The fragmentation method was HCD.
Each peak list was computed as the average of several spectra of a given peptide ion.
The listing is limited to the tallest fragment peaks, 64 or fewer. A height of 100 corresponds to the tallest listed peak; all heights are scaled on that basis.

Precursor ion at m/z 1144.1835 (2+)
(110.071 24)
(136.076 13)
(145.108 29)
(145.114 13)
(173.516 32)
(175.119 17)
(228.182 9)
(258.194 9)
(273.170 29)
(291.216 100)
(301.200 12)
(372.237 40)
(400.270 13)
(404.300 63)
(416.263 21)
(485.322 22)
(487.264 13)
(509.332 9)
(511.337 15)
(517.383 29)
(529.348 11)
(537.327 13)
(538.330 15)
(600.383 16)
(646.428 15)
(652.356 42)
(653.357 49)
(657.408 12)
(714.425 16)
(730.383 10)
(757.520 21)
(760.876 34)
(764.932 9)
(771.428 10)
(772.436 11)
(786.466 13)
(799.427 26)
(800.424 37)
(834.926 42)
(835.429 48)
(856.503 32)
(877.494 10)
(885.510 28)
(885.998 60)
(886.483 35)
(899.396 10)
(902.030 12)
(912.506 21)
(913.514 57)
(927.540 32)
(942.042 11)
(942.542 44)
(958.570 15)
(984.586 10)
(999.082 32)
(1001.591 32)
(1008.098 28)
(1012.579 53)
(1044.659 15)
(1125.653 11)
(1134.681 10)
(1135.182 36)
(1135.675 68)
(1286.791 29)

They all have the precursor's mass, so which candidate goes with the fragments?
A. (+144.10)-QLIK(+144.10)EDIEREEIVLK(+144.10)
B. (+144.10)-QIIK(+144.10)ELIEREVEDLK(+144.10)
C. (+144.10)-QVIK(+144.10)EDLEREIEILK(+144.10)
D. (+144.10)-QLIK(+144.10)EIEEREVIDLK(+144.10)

Answer: C

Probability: 99%
Annotation: intact tag at 145.108; b1 at 273.170; y1 at 291.216; b2 at 372.237; y2 at 404.300; b3 at 485.322; y3 at 517.383; y4 at 646.428; b4 at 757.520; b10^2 at 764.932; b12^2 at 885.998; y12^2 at 902.030; b13^2 at 942.542; y13^2 at 958.570; b14^2 at 999.082; b6 at 1001.591; y14^2 at 1008.098; y7 at 1044.659; parent-H2O^2 at 1135.182; parent-NH3^2 at 1135.675; y9 at 1286.791